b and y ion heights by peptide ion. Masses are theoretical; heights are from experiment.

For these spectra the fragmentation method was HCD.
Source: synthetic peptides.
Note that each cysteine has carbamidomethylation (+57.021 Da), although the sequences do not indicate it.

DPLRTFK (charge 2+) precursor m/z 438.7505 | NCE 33
147.11=160 y1
213.09=30 b2
294.18=70 y2
332.71=10 y5^2
381.24=1000 y6^2
395.23=20 y3
482.27=20 b4
551.33=70 y4
583.32=40 b5
664.41=130 y5
730.39=30 b6
761.47=20 y6

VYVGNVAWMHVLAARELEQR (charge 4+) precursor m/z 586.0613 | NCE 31
175.12=52 y1
263.14=577 b2
303.18=165 y2
362.21=31 b3
441.25=82 y11^3
484.93=21 y12^3
486.76=31 y8^2
533.27=21 b5
543.31=82 y9^2
545.30=21 y4
546.96=93 y13^3
570.64=186 y14^3
592.84=124 y10^2
603.66=93 y15^3
641.67=52 y16^3
660.68=289 y17^3
661.37=526 y11^2
674.35=10 y5
693.70=175 y18^3
726.89=495 y12^2
748.06=10 y19^3
819.93=784 y13^2
855.45=1000 y14^2
889.46=21 b8
904.98=155 y15^2
962.00=52 y16^2
990.52=247 y17^2

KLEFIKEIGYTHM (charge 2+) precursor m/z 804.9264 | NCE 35
150.06=33 y1
242.19=200 b2
287.12=1000 y2
371.23=244 b3
388.16=322 y3
489.74=44 y8^2
518.30=222 b4
546.28=22 y9^2
551.23=111 y4
608.25=300 y5
619.82=22 y10^2
631.38=256 b5
684.34=100 y11^2
721.33=211 y6
730.40=100 b12^2
740.88=33 y12^2
759.48=56 b6
850.38=167 y7
888.52=67 b7
978.47=244 y8
1001.60=67 b8
1058.62=33 b9
1091.56=100 y9
1221.69=44 b10
1238.62=111 y10
1322.74=67 b11
1367.67=67 y11

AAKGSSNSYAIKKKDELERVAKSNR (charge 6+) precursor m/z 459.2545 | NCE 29
143.08=134 b2
175.12=247 y1
188.60=31 y3^2
208.12=21 b5^2
252.65=10 y4^2
271.18=31 b3
277.50=10 y7^3
289.16=31 y2
308.66=41 b7^2
328.20=52 b4
352.17=62 b8^2
358.21=31 y9^3
376.19=113 y3
401.23=62 y10^3
415.23=113 b5
415.75=72 y7^2
436.24=21 b13^3
439.57=82 y11^3
480.27=124 y8^2
482.27=144 y12^3
502.26=217 b6
504.29=82 y4
524.97=289 y13^3
536.81=237 y9^2
560.30=31 b16^3
567.66=855 y14^3
575.33=41 y5
601.34=309 y10^2
605.36=464 y15^3
616.30=165 b7
629.04=1000 y16^3
658.85=289 y11^2
674.39=21 y6
683.39=196 y17^3
703.34=72 b8
712.40=82 y18^3
722.90=268 y12^2
779.43=31 y20^3
786.94=289 y13^2
850.99=93 y14^2

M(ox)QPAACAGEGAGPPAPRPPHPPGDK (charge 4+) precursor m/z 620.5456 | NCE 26
276.10=140 b2
444.19=70 b4
454.91=460 y13^3
473.92=70 y14^3
513.27=240 y5
515.23=160 b5
516.61=50 y16^3
549.30=60 y10^2
633.34=380 y12^2
675.26=280 b6
681.87=810 y13^2
710.38=960 y14^2
735.36=230 y23^3
745.90=320 y15^2
774.41=1000 y16^2
803.32=200 b8
838.93=190 y17^2
867.44=270 y18^2
902.96=50 y19^2
932.36=50 b9
989.38=180 b10

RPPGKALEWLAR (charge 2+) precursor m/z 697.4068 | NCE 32
175.12=980 y1
246.16=70 y2
254.16=150 b2
359.24=60 y3
518.29=100 b9^2
545.32=580 y4
570.83=200 y10^2
574.83=130 b10^2
607.37=50 b6
610.35=110 b11^2
619.36=1000 y11^2
674.36=60 y5
849.49=370 b8
858.48=100 y7
1140.65=340 y10
1148.66=100 b10
1219.69=310 b11
1237.71=780 y11

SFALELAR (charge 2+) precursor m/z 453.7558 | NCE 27
175.12=40 y1
235.11=440 b2
246.16=40 y2
301.19=20 y5^2
306.14=240 b3
359.24=120 y3
410.24=10 y7^2
419.23=10 b4
488.28=340 y4
601.37=400 y5
672.40=1000 y6

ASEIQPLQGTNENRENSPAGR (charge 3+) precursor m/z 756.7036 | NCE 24
159.08=20 b2
288.12=130 b3
401.20=100 b4
529.26=80 b5
701.33=80 y13^2
765.36=40 y14^2
821.90=20 y15^2
870.42=1000 y16^2
934.45=260 y17^2
934.94=230 b17^2
991.00=60 y18^2
1055.52=20 y19^2

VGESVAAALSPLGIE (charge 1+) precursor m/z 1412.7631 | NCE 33
148.06=70 y1
157.10=70 b2
261.14=40 y2
286.14=160 b3
318.17=70 y3
373.17=200 b4
431.25=70 y4
472.24=70 b5
528.30=1000 y5
543.28=120 b6
614.31=180 b7
615.33=290 y6
685.35=230 b8
728.42=20 y7
798.44=60 b9
885.47=50 b10
982.52=20 b11